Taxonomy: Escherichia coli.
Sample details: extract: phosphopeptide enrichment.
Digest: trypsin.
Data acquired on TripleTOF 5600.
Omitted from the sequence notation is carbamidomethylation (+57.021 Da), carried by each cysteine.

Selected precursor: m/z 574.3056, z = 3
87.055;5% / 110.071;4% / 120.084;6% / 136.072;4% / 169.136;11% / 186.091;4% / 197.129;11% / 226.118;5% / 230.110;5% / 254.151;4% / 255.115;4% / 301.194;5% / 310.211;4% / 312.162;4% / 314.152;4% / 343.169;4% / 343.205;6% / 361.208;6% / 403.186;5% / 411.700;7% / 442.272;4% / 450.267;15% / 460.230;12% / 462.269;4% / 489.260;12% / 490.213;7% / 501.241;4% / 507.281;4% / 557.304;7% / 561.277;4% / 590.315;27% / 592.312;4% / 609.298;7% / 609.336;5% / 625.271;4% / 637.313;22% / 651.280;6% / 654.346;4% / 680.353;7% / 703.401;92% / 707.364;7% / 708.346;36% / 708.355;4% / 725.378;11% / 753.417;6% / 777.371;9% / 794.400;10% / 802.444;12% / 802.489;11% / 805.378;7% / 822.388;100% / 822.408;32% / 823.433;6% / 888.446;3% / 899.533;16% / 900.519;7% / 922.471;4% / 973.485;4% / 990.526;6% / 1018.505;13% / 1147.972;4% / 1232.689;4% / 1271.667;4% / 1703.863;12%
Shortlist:
1. DRAFFANPVLTGAVDK: near certain
PTMs: none
Chemical formula: C78H121N21O23
Theoretical neutral mass: 1719.8944 Da
Precursor error: +0.3 ppm
Bonds covered: 10 of 15
Protein: 2,3-bisphosphoglycerate-independent phosphoglycerate mutase (gpmI, Q8XDE9)
Species: Escherichia coli
Neutral mass: 1719.895 Da
Peak assignments: 87.055 = imm(N), 197.129 = int. PV, 310.211 = int. PVL, 343.169 = b3, 361.208 = y3, 403.186 = b7-NH3^2, 411.700 = b7^2, 450.267 = y9^2, 460.230 = b8^2, 489.260 = y5, 501.241 = b9-NH3^2, 507.281 = y10^2, 557.304 = b10-H2O^2, 590.315 = y6, 637.313 = b5, 680.353 = a6, 703.401 = y7, 708.346 = b6, 725.378 = y14^2, 794.400 = a7, 805.378 = b7-NH3, 822.388 = b7, 899.533 = y9, 1018.505 = b9, 1271.667 = b12-H2O